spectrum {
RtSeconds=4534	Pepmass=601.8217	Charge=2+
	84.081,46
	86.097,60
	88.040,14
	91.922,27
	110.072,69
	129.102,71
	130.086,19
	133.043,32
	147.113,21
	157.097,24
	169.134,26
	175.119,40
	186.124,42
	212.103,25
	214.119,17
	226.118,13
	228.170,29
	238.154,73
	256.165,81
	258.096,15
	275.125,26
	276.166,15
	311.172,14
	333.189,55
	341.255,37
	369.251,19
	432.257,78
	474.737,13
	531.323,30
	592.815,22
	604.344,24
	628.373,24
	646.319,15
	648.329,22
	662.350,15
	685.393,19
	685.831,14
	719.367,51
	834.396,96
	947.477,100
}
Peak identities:
175.12  y1
276.17  y2
604.34  y5
719.37  y6
834.40  y7
947.48  y8
157.10  b1
256.17  b2
369.25  b3
238.15  b2-H2O
129.10  a1
228.17  a2
341.26  a3
592.82  p-H2O(2+)
84.08  immonium K-NH3
86.10  immonium L/I
88.04  immonium D
Proposed peptide: [Formyl]-KVIDDTNITR 60% or K[Formyl]VIDDTNITR 10%
Localization is not certain.
Precursor neutral mass: 1201.629 Da

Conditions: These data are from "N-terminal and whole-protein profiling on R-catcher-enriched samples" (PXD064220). The material is from Homo sapiens. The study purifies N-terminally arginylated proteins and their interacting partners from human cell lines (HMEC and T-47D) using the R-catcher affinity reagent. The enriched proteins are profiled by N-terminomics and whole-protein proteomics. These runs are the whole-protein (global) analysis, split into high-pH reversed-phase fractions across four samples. Sample details: material: cell line lysate, R-catcher-enriched proteins; treatment: R-catcher pull-down (N-terminal arginylation binder); extract: whole-protein tryptic digest, high-pH RPLC fractionated; fraction: high-pH fraction 02. The peptides result from digestion with trypsin. Instrument and fragmentation method: Q Exactive, HCD.